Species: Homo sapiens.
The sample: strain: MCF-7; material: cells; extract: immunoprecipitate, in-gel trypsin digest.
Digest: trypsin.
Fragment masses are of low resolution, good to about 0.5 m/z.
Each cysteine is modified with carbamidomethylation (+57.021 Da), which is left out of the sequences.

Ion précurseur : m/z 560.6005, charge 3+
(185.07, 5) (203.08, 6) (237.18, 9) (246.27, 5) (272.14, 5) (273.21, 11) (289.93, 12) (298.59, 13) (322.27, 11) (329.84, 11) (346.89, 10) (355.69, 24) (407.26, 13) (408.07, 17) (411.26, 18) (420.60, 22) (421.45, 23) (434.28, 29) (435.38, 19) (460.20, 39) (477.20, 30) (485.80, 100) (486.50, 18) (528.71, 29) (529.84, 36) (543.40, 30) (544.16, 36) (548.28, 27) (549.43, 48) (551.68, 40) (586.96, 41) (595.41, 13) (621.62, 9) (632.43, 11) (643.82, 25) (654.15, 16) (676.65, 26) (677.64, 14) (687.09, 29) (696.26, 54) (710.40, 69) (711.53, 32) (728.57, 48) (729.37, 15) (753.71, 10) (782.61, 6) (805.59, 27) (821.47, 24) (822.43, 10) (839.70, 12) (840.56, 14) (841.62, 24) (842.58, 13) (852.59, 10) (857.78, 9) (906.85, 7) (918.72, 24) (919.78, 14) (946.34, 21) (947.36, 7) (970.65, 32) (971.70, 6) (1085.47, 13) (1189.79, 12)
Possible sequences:
  RLTLEDLEDSW[Dioxidation]DR, very likely, 90%
Modifications: dioxidation on W11
Molecular formula: C70H110N20O28
Calculated mass: 1678.7798 Da
Precursor mass error: -0.1 ppm
Share of listed intensity explained: 41%
Protein: Pre-mRNA-processing-splicing factor 8 (PRPF8, Q6P2Q9)
Protein's organism: Homo sapiens
Measured neutral mass: 1678.780 Da
Residues the ladder does not order: R1-D6, D12-R13
Peak labels:
mz,ion
272.14,y2-H2O
273.21,y2-NH3
420.60,y6 2+
421.45,b7 2+
485.80,b8 2+
543.40,b9 2+
586.96,b10 2+
595.41,y4
687.09,b11-H2O 2+
696.26,b11 2+
710.40,y5
711.53,y5 isotope
728.57,b6
753.71,b12 2+ or y12-H2O 2+
841.62,b7
842.58,b7 isotope
970.65,b8
971.70,b8 isotope
1085.47,b9